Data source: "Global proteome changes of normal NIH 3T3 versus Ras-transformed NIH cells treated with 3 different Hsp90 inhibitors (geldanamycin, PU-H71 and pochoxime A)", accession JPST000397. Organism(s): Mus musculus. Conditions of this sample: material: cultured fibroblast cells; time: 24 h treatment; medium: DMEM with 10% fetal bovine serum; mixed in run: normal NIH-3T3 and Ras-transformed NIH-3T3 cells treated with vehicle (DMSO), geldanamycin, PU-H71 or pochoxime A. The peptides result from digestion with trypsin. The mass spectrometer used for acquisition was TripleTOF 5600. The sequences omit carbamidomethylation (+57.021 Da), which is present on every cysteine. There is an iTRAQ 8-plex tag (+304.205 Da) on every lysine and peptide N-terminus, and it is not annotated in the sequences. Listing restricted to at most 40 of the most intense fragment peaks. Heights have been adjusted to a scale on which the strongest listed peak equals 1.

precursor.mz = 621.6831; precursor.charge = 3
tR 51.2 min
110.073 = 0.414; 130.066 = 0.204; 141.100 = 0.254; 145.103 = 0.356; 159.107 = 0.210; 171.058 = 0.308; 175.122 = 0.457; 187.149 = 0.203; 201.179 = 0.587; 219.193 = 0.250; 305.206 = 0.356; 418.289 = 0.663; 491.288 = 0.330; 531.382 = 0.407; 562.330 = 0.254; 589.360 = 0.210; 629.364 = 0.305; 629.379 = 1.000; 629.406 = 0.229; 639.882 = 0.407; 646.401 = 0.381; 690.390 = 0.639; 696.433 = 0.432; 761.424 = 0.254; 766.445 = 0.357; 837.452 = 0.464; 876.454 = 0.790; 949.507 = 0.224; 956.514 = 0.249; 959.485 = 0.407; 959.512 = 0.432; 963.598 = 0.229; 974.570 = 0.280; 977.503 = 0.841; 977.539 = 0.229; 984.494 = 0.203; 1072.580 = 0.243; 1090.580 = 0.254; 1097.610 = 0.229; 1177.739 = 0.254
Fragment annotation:
y1	175.122
y5	629.379
y6	766.445
b1	491.288
b2	562.330
b3	690.390
b4	837.452
b6	1097.610
immonium H	110.073
Top hit: WAQFFIHPLMIR, 99%
PTMs: only the fixed ones
Molecular formula: C84[13C]7H135N22[15N]O17S
Calculated monoisotopic mass: 1862.0332 Da
Precursor error: -3.1 ppm
Intensity explained: 28%
Bonds covered: 7 of 11
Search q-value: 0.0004
Source protein: Nardilysin (Nrdc, Q8BHG1)
Order taken from the database: F5-I6, P8-I11